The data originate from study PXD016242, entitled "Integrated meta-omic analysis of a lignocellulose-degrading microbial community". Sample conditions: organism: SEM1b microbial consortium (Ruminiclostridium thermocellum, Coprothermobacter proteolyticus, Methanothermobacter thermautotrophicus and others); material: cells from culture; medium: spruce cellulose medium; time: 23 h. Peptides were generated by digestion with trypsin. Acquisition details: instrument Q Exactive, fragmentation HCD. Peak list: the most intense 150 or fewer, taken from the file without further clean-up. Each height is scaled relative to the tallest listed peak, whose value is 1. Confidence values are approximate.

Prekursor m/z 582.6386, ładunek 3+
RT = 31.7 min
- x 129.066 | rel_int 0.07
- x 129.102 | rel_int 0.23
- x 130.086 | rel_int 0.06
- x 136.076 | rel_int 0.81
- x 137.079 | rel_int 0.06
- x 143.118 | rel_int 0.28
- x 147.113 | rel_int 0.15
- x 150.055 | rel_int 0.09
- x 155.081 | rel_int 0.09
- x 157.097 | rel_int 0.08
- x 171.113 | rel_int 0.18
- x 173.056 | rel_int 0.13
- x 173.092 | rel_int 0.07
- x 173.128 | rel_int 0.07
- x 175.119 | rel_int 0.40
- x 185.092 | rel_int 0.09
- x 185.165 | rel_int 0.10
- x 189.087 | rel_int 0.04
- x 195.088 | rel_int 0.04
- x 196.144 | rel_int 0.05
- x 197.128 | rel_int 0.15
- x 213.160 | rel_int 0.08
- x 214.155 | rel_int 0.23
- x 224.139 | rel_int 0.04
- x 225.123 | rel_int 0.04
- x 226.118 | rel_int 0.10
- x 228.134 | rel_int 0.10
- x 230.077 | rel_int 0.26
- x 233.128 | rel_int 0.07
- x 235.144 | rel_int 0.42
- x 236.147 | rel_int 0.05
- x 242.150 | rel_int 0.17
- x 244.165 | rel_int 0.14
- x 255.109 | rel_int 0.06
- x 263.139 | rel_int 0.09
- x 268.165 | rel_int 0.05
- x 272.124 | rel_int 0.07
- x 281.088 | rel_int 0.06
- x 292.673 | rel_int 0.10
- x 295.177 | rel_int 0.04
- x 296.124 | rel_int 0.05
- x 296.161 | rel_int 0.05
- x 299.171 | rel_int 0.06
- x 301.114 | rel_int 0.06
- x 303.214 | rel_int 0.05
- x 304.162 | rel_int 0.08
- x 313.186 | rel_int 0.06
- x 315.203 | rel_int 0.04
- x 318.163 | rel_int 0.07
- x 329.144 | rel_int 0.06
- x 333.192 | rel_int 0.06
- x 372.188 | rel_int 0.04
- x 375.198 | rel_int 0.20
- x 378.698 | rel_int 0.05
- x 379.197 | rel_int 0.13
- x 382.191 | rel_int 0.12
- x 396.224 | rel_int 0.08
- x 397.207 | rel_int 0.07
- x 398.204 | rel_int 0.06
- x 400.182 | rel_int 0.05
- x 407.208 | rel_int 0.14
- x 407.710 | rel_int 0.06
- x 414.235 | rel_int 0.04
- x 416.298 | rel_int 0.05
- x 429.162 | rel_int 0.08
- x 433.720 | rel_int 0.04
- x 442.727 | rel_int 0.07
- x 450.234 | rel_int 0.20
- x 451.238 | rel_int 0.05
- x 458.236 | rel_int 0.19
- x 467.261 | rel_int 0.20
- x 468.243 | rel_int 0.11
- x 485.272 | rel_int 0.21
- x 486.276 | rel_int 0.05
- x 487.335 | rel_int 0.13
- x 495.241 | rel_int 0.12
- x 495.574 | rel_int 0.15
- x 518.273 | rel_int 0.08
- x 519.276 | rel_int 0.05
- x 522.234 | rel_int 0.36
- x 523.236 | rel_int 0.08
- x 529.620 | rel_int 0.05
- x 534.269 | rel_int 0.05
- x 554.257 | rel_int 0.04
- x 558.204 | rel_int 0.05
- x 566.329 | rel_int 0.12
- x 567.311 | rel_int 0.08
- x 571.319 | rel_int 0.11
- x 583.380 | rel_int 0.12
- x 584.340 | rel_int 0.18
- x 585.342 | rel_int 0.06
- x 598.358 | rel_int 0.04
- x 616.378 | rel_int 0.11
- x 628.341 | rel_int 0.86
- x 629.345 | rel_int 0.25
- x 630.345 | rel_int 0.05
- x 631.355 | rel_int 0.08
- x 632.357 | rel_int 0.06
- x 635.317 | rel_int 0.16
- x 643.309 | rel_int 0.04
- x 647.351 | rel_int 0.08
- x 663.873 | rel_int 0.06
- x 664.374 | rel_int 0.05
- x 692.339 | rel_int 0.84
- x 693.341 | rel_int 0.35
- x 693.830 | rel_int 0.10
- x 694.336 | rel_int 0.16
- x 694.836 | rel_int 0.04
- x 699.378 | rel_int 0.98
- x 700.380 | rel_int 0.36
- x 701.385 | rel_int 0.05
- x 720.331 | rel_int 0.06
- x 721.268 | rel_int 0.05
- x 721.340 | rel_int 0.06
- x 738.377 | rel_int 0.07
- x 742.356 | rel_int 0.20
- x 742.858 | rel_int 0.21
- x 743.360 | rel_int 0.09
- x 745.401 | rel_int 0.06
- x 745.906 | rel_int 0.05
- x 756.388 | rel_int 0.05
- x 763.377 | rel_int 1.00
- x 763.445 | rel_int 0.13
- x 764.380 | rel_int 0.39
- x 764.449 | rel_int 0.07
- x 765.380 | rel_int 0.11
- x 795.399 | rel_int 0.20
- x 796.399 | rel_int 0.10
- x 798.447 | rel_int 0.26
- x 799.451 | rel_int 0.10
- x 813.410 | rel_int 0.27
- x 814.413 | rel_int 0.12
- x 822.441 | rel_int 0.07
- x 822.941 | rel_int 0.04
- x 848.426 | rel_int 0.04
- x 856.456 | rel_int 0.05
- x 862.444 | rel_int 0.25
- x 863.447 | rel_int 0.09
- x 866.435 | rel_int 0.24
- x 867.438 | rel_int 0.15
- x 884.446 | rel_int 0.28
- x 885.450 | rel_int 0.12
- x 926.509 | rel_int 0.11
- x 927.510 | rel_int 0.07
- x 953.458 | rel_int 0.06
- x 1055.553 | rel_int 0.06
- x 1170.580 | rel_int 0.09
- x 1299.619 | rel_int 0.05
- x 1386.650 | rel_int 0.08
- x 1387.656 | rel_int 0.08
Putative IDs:
#1 QIATAVGDGAVAGIM(ox)AER, fairly confident
Molecular formula: C72H124N22O26S
Calculated monoisotopic mass: 1744.8778 Da
Matched intensity: 58%
Bonds covered: 15 of 17
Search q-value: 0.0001
Protein: Thioredoxin reductase (Cthe_1946, A3DGT5)
Position in protein: 403-420
Measured neutral mass: 1744.894 Da
Residues whose order the peaks leave open: Q1-I2, G7-D8
Matched peaks:
763.377 y_7
699.378 y_7-CH4SO
628.341 y_6-CH4SO
692.339 y_6
175.119 y_1
764.380 y_7 iso1
700.380 y_7-CH4SO iso1
522.234 y_4
693.341 y_6 iso1
884.446 b_10
813.410 b_9
798.447 y_8-CH4SO
230.077 int. GDG
862.444 y_8
629.345 y_6-CH4SO iso1
866.435 b_10-H2O
214.155 a_2
485.272 b_5
375.198 y_3
795.399 b_9-H2O
467.261 b_5-H2O
458.236 y_9-H2O++
584.340 b_6
242.150 b_2
635.317 y_5
867.438 b_10-H2O iso1
814.413 b_9 iso1
566.329 b_6-H2O
885.450 b_10 iso1
382.191 y_7++
926.509 y_10-CH4SO
765.380 y_7 iso2
571.319 y_5-CH4SO
468.243 b_5-NH3
228.134 int. AVG
796.399 b_9-H2O iso1
799.451 y_8-CH4SO iso1
863.447 y_8 iso1
396.224 b_4-H2O
523.236 y_4 iso1
304.162 y_2
567.311 b_6-NH3
318.163 y_5++
397.207 b_4-NH3
272.124 int. VGD
738.377 b_8-H2O
927.510 y_10-CH4SO iso1
299.171 int. GAVA
329.144 int. VGDG
585.342 b_6 iso1
313.186 b_3
301.114 int. GDGA
296.161 b_3-NH3
630.345 y_6-CH4SO iso2
486.276 b_5 iso1
701.385 y_7-CH4SO iso2
856.456 a_10
756.388 b_8
224.139 b_2-H2O
295.177 b_3-H2O
414.235 b_4
225.123 b_2-NH3